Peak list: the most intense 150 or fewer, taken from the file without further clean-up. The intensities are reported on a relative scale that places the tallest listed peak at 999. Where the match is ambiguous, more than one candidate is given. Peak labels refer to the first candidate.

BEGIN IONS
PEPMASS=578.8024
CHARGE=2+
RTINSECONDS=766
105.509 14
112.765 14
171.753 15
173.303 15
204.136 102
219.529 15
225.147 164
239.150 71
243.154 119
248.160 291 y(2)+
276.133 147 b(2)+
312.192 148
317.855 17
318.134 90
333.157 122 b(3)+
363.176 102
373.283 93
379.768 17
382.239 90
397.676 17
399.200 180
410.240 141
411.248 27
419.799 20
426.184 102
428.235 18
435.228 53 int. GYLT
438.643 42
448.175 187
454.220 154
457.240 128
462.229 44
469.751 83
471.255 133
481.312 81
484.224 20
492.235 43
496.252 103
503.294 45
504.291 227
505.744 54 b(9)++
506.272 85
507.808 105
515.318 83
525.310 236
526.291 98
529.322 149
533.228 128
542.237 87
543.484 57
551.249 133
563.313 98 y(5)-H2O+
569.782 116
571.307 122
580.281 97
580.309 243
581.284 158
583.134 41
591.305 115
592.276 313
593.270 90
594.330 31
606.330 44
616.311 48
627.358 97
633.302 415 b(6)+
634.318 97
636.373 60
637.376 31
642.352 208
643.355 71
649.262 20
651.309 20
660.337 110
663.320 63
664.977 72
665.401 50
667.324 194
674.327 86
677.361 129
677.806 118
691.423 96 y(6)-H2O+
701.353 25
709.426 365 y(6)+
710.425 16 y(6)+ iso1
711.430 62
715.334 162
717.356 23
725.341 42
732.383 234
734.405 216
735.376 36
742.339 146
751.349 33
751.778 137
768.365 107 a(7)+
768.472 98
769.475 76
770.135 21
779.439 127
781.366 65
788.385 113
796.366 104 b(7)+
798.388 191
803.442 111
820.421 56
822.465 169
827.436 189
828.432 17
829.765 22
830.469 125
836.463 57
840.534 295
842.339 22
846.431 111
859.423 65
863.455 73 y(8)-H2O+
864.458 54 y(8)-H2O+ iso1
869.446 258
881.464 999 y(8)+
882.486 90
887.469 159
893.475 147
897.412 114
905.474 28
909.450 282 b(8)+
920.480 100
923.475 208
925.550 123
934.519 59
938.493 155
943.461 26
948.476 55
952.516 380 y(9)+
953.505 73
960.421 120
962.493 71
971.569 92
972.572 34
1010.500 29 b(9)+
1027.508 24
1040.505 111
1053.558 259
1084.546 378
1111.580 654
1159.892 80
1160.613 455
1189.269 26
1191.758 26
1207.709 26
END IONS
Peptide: [+57.0215]-FAGDKGYLTK
ID confidence: 0.70
Not ruled out: none
Precursor neutral mass: 1155.590 Da

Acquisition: Origin (species): Homo sapiens. The proteins had been digested by trypsin. Instrument of acquisition: maXis.